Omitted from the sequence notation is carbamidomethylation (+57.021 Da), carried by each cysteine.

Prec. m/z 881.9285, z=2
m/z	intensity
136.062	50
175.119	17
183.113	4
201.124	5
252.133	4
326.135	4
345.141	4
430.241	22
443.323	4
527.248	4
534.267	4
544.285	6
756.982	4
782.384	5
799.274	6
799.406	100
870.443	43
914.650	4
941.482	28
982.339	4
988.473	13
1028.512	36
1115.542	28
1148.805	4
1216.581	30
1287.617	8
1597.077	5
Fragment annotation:
  175.12 y1
  183.11 b2-H2O
  201.12 b2
  430.24 y4
  544.29 y5
  782.38 y8-NH3
  799.41 y8
  870.44 y9
  941.48 y10
  1028.51 y11
  1115.54 y12
  1216.58 y13
  1287.62 y14
Leading candidate: LSSSTATSSAAPSANPSAR 99%
Mods: none
Chemical formula: C70H119N23O30
Precursor error: -3.9 ppm
Explained intensity: 74%
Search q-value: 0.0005
From protein: Phosphopantothenate-cysteine ligase (NCU09090, V5IRB7)
Location: 221-239
Organism: Neurospora crassa
Stretches of unproven order: L1-S2, S3-T5, P12-A14, P16-A18

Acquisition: Derived from Neurospora crassa. Experimental condition: strain: FGSC 2489; genotype: wild type; medium: Vogel's salts, pre-grown on 2% sucrose; treatment: D-xylose; dose: 2 mM; time: 2 minute. Digestion of the proteins employed trypsin. The mass spectrometer was Q Exactive.